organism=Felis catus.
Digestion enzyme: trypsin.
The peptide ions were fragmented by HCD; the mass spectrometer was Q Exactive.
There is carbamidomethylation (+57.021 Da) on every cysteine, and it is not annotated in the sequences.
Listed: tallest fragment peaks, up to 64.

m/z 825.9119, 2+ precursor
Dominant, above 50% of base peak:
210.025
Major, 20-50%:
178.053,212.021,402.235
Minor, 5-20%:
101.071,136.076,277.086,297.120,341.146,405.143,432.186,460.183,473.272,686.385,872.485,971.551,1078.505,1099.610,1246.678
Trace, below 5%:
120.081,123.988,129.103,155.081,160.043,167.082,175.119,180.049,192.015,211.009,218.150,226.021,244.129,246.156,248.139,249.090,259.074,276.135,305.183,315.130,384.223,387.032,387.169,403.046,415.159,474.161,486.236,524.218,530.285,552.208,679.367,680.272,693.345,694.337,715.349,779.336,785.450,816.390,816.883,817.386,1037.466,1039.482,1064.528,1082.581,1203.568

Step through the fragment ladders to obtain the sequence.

Precursor (2+) at m/z 825.9119: neutral mass 1649.809 Da.

Start at 19.018 (water plus a proton) and follow the y series from the C-terminus:
y2 218.150: +199.132 = a gap consistent with A + K
y3 305.183: +87.033 = S
y4 402.235: +97.052 = P
y5 473.272: +71.037 = A
y7 686.385: +213.113 = a gap consistent with G + R, or N + V
y8 785.450: +99.065 = V
y9 872.485: +87.035 = S
y10 971.551: +99.066 = V
y11 1099.610: +128.059 = Q
y12 1246.678: +147.068 = F
How far from the last y ion to MH+? 404.14 = a gap (residues unknown)

The b series is read from the N-terminus and starts from a proton (1.007):
b2 277.086: +276.079 = a gap consistent with E + M(+15.99)
b3 405.143: +128.057 = Q
b4 552.208: +147.065 = F
b5 680.272: +128.064 = Q
b6 779.336: +99.064 = V

What the steps support is {276.079}QFQVSV{213.113}APS{199.132}; they leave the rest open.

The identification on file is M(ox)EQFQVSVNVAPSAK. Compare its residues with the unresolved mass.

M(ox)E weighs 276.078, for the gap of 276.079.
NV weighs 213.111, for the gap of 213.113.
AK weighs 199.132, for the gap of 199.132.
Peptide mass: 1649.808 Da (calculated).

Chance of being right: 99%
Identified fragments: 402.235 -> y4, 405.143 -> b3, 872.485 -> y9, 473.272 -> y5, 971.551 -> y10, 277.086 -> b2, 1099.610 -> y11, 686.385 -> y7, 1246.678 -> y12, 101.071 -> imm(Q), 341.146 -> b3-64, 785.450 -> y8, 249.090 -> a2, 129.103 -> y1-18, 552.208 -> b4, 384.223 -> y4-18, 524.218 -> a4, 259.074 -> b2-18, 680.272 -> b5, 218.150 -> y2, 120.081 -> imm(F), 779.336 -> b6, 1082.581 -> y11-17, 679.367 -> y13-17^2+, 305.183 -> y3